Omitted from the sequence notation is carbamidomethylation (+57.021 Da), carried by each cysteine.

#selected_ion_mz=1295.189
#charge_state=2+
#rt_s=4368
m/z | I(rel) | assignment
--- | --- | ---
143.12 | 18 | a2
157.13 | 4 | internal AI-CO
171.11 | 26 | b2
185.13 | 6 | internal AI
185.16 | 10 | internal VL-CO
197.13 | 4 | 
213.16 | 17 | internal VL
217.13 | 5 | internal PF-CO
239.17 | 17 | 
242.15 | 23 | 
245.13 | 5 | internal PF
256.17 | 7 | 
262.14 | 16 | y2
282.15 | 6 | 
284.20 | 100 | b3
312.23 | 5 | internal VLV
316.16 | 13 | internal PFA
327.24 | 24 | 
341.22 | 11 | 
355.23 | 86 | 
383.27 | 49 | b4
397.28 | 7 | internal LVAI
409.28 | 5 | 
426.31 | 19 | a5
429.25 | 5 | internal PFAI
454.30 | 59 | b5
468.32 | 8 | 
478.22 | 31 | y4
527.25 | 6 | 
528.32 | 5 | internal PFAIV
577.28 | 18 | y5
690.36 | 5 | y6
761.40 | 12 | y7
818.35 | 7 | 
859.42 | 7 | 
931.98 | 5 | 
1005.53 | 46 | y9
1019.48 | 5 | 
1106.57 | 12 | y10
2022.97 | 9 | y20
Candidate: AVLVAIPTTSGTGSEVTPFAIVTDDK
Certainty: fairly confident
Also possible: none close
Calculated monoisotopic mass: 2588.3585 Da
Intensity explained: 69%
Cleavages seen: 12 of 25
Neutral mass: 2588.363 Da
Residues whose order the peaks leave open: A1-V2, P7-V16, P18-F19, T23-D24, D25-K26

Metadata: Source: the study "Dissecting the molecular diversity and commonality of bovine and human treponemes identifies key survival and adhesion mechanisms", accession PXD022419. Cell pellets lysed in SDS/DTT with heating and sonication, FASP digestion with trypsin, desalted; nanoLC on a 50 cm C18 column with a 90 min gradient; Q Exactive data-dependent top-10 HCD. Experimental condition: material: cell pellet. Digest: trypsin. Recorded on Q Exactive.